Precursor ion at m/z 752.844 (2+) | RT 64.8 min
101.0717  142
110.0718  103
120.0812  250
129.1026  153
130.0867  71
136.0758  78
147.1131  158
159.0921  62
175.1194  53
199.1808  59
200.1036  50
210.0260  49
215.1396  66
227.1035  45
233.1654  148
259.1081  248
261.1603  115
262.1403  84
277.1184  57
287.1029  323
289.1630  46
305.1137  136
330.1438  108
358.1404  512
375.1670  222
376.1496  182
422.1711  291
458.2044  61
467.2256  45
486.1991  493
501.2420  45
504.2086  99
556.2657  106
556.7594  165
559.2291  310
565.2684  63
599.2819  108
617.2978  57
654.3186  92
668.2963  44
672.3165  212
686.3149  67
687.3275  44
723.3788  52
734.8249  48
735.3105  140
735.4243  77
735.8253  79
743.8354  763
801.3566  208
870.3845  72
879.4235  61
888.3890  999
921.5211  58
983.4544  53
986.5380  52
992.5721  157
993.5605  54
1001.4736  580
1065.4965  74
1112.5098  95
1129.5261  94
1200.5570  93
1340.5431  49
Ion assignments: none made
Best match: not identified
Measured neutral mass: 1503.673 Da

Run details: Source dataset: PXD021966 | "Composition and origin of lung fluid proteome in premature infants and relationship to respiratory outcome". This sample is of Homo sapiens origin. The sample: material: tracheal aspirate; clinical group: intubated premature infant with lung injury. Protein digestion was performed with trypsin. Which instrument and fragmentation? Q Exactive and HCD.